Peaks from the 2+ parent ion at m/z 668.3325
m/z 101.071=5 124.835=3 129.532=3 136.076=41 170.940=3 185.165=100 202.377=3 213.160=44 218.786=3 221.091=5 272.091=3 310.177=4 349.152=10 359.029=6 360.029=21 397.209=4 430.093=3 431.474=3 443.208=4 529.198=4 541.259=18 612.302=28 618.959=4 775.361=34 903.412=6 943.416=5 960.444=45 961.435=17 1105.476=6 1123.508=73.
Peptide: VIYGQYAGSSYK
ID confidence: very strong, 99%
Other contenders: n/a
PTMs: none
Chemical formula: C62H90N14O19
Calculated mass: 1334.6507 Da
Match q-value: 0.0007
Fragment ions: Imm-Q 101.071; Imm-Y 136.076; a2 185.165; b2 213.160; internal-YG 221.091; y2 310.177; internal-YGQ 349.152; y3 397.209; y8-H2O^2 443.208; y5 541.259; y6 612.302; y7 775.361; y8 903.412; y9-NH3 943.416; y9 960.444; y10 1123.508

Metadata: For digestion, trypsin was used. Spectra from Q Exactive, fragmentation method HCD.